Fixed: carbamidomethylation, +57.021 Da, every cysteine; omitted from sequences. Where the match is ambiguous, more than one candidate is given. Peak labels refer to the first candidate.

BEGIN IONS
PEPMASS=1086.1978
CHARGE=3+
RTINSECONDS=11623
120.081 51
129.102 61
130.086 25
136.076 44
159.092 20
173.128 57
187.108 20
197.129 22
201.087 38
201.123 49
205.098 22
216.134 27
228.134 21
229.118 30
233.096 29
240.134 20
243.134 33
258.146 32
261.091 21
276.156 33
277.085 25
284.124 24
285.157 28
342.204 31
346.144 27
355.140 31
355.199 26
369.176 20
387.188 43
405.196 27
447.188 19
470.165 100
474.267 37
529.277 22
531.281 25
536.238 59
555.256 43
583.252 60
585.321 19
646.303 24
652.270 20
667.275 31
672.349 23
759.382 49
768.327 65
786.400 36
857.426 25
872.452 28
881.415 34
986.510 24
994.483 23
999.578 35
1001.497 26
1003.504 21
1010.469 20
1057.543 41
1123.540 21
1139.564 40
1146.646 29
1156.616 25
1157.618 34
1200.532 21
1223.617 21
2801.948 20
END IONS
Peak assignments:
ion	m/z
y_6	768.327
y_1-H2O	129.102
y_4	536.238
a_2	173.128
b_2	201.123
b_7	759.382
y_3-H2O	387.188
b_10	1057.543
b_11 M+1	1157.618
y_7	881.415
y_2	276.156
y_2-H2O	258.146
y_5	667.275
int(NAV)	285.157
y_3	405.196
b_11	1156.616
b_5	531.281
y_1-NH3	130.086
b_9	986.510
b_6	646.303
y_8	994.483
b_10(2+)	529.277
y_9	1123.540
int(EMSV)	447.188
Proposed peptide: SISKDDILNAVAEMSVM(+15.99)DVVELITMMEEK
Probability correct: 0.60
Lower-ranked matches: SISKDDILNAVAEM(+15.99)SVMDVVELITMMEEK, probability 0.40
Same sequence; the site is what is uncertain.
Species: Proteus mirabilis

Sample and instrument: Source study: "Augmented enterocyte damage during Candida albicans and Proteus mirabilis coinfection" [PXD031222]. Organisms in this study: Candida albicans and Proteus mirabilis HI4320. Sample conditions: strain: HI4320; medium: KBM cell culture medium; treatment: none (unconditioned medium); time: 5 h. Protease used: trypsin. The data come from Q Exactive HF.